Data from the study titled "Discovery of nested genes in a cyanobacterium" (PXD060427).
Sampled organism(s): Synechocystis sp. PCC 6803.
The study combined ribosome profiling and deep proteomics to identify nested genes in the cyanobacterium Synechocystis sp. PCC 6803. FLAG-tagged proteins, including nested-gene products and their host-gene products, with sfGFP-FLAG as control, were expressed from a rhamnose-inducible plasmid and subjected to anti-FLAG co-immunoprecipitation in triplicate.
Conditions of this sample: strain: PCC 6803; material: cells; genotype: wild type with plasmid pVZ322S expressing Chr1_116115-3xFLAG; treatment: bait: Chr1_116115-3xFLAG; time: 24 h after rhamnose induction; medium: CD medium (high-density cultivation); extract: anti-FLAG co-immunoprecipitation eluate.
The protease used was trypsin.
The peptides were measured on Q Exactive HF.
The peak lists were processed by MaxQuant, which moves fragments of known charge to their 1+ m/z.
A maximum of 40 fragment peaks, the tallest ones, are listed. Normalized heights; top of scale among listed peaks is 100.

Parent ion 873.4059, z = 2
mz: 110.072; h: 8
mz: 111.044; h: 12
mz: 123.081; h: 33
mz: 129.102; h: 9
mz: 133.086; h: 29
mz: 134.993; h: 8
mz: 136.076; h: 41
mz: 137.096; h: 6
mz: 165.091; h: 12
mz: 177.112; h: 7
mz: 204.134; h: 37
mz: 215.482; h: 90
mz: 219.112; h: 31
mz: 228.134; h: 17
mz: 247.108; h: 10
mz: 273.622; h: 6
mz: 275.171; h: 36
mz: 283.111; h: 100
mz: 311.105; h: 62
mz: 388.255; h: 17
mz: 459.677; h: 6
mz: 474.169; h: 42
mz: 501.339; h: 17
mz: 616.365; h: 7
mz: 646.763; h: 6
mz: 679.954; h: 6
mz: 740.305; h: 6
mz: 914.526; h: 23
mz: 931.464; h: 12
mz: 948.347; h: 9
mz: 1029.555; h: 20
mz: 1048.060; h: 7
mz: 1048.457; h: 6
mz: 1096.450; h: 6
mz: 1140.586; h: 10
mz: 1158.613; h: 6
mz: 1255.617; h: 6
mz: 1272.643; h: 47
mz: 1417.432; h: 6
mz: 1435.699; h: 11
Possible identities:
  M[Oxidation]YYDQDANLDLLAGK (prob. 99%)
Modifications: oxidation on M1 | Elemental formula: C76H116N18O27S | Calculated monoisotopic mass: 1744.7978 Da | Precursor error: -0.3 ppm | Intensity explained: 62% | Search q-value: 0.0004 | Precursor neutral mass: 1744.797 Da | Residues whose order the peaks leave open: M1-Y2, D4-Q5, A7-L9, G14-K15
What each peak is:
y1-H2O: 129.102
Y immonium: 136.076
y2: 204.134
int(NL): 228.134
b2-CH4SO: 247.108
y3: 275.171
a2: 283.111
b2: 311.105
y4: 388.255
b3: 474.169
y5: 501.339
y6: 616.365
y9: 914.526
y10: 1029.555
y11-NH3: 1140.586
y12-NH3: 1255.617
y12: 1272.643
y13: 1435.699